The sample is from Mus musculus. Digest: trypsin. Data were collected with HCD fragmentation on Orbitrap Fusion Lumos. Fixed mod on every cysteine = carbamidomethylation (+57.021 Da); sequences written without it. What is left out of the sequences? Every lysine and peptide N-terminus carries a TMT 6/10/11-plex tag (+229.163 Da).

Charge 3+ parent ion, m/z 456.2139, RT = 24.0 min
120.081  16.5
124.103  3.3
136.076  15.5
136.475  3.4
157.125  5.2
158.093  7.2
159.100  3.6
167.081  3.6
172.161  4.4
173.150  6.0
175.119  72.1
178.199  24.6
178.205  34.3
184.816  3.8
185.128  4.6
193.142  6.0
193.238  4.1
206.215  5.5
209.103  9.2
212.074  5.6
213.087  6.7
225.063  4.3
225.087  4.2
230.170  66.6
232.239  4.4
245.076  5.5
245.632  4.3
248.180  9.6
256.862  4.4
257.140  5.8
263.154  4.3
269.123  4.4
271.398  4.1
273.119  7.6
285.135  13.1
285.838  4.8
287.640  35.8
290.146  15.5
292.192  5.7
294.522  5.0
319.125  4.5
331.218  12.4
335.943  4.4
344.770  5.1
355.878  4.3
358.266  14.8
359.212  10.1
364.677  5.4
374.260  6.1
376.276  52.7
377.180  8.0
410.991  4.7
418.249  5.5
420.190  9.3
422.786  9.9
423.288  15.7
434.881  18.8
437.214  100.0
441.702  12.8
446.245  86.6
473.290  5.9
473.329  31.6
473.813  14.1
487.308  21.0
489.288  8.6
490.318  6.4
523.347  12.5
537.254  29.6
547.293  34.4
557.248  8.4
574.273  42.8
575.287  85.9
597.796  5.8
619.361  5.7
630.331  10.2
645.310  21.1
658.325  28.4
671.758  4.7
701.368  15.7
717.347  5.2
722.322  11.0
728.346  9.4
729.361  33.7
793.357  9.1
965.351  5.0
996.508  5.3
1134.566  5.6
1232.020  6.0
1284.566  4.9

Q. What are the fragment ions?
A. y1 +R 175.119, y2 +D 290.146, y3 +F 437.214, y4 +H 574.273, y4++ 287.640, y5 +A 645.310, b1 +T 331.218, b2 +D 446.245, b3 +E 575.287, b4 +M[+15.9949] 722.322, b5 +A 793.357, y1-NH3 158.093, y2-NH3 273.119, y3-NH3 420.190, y4-NH3 557.248, y6-CH4SO 728.346, b4-CH4SO 658.325, b5-CH4SO 729.361, a2 418.249, a3 547.293, p-CH4SO+++ 434.881, internal AH 209.103, internal DE 245.076, internal HF-CO 257.140, internal HF 285.135, immonium F 120.081, cleaved tag 230.170

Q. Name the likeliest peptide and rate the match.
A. TDEM[+15.9949]AHFDR (confidence 0.99)